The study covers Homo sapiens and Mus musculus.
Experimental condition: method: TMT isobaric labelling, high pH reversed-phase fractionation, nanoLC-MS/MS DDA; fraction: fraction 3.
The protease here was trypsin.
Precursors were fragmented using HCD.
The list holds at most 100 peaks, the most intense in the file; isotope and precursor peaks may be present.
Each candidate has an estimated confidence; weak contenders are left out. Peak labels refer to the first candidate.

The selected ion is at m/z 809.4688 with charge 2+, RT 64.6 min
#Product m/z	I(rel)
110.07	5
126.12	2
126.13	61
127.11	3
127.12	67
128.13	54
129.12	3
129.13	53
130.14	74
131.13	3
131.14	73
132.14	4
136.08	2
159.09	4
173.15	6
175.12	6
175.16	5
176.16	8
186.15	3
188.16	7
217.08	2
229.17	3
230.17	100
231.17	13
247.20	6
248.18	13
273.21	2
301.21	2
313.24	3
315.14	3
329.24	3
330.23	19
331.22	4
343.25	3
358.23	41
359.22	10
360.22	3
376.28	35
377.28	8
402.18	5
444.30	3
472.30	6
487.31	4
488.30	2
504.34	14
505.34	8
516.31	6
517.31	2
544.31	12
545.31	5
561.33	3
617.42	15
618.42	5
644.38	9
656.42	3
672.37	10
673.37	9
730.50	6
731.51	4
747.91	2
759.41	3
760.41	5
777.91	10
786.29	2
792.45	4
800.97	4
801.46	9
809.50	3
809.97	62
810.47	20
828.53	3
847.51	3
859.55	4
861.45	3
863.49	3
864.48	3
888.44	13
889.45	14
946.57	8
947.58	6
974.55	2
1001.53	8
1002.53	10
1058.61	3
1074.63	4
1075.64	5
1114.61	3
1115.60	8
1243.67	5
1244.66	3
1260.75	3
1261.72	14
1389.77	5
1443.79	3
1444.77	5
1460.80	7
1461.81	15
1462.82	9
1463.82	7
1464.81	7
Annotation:
reporter ion	126.12
reporter ion	126.13
reporter ion	127.12
reporter ion	128.13
reporter ion	129.13
reporter ion	130.14
reporter ion	131.14
reporter ion 13C	132.14
immonium W	159.09
tag ion	230.17
tag ion 13C	231.17
a1	330.23
b1	358.23
y1	376.28
y1 13C	377.28
y2-NH3	487.31
y2	504.34
y2 13C	505.34
a2	516.31
b2	544.31
b2 13C	545.31
y3	617.42
y3 13C	618.42
a3	644.38
b3	672.37
y4	730.50
y4 13C	731.51
b4	759.41
precursor-NH3²⁺	800.97
y5	859.55
b5	888.44
b5 13C	889.45
y6	946.57
y6 13C	947.58
b6	1001.53
y7	1074.63
y7 13C	1075.64
b7	1114.61
Match: [+229.1629]-QWQSELLQK[+229.1629]
Assignment confidence: very strong, 99%
PTMs: a TMT 6/10/11-plex tag on the N-terminus and a TMT 6/10/11-plex tag on K9; Neutral mass: 1616.923 Da; Order not shown by the fragments: none